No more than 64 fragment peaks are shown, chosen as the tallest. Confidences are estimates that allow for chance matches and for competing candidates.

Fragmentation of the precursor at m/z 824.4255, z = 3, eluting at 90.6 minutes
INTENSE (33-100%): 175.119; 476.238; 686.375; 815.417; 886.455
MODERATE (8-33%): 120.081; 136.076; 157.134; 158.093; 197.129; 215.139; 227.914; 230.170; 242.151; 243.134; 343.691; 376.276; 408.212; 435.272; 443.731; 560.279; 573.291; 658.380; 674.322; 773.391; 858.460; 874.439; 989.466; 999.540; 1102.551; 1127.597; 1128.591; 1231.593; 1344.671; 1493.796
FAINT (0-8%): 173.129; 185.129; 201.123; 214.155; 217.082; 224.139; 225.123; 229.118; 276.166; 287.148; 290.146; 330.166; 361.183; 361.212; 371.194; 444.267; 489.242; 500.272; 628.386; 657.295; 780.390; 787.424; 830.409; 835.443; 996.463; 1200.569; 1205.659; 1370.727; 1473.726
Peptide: (tmt)-MDPLEAIQLELDTVNAQADR
Posterior probability: 99%
Chemical formula: C102[13C]4H176N27[15N]O37S
Monoisotopic mass: 2470.2576 Da
Share of listed intensity explained: 79%
Bond coverage: 19 of 19
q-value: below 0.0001
Species: Homo sapiens
Measured neutral mass: 2470.255 Da
Order taken from the database: none
Fragment ions: 175.119 [y1 +R], 290.146 [y2 +D], 361.183 [y3 +A], 489.242 [y4 +Q], 560.279 [y5 +A], 674.322 [y6 +N], 773.391 [y7 +V], 874.439 [y8 +T], 989.466 [y9 +D], 1102.551 [y10 +L], 1231.593 [y11 +E], 1344.671 [y12 +L], 361.212 [b1 +(tmt)-M], 476.238 [b2 +D], 573.291 [b3 +P], 686.375 [b4 +L], 815.417 [b5 +E], 886.455 [b6 +A], 999.540 [b7 +I], 1127.597 [b8 +Q], 158.093 [y1-NH3], 657.295 [y6-NH3], 658.380 [a4], 787.424 [a5], 858.460 [a6], 157.134 [internal-AI-CO], 173.129 [internal-TV-CO], 185.129 [internal-AI], 201.123 [internal-TV], 214.155 [internal-IQ-CO], 215.139 [internal-LE-CO], 217.082 [internal-DT], 225.123 [internal-LE-H2O], 229.118 [internal-LD], 242.151 [internal-IQ], 243.134 [internal-LE], 330.166 [internal-LDT], 371.194 [internal-QLE], 230.170 [whole tag], 1128.591 [b8 13C]

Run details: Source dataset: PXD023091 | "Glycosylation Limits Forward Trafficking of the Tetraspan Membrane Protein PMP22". Source species: Homo sapiens. Recorded for this sample: strain: HEK293; material: cell lysate; treatment: anti-myc co-immunoprecipitation (PMP22 bait); extract: anti-myc immunoprecipitate; method: TMT 6-plex, MudPIT LC-MS/MS. Enzyme: trypsin. How were the ions fragmented? By HCD.